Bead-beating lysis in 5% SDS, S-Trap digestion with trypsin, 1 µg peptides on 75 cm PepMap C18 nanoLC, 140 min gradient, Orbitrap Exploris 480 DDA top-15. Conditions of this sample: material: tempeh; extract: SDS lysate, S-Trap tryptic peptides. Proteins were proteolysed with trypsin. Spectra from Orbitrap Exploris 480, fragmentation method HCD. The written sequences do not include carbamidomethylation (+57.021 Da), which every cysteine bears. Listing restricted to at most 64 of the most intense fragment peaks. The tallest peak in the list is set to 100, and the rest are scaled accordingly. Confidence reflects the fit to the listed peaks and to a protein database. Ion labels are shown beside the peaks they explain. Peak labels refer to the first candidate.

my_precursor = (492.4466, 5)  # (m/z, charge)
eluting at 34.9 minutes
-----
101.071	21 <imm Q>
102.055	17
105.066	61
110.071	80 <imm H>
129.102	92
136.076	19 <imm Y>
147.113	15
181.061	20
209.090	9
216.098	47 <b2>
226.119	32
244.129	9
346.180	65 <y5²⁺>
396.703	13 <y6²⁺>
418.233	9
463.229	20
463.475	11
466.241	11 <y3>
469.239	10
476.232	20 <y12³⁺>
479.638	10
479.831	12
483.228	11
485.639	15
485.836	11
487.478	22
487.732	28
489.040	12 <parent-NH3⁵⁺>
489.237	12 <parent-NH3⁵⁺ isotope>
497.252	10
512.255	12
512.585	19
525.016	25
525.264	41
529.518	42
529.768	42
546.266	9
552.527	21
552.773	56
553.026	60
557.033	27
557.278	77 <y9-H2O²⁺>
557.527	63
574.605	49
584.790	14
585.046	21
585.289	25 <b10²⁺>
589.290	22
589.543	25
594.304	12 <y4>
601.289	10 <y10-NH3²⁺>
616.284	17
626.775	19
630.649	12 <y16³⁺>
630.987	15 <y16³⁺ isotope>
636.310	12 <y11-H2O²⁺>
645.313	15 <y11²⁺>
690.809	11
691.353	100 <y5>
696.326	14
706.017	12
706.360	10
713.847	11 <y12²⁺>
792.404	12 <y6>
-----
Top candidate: SQQPQHVQVHASTTHTPQQYR - 90%
Modified residues: none | Elemental formula: C104H160N36O34 | Mass error: +2.8 ppm | Observed mass: 2457.197 Da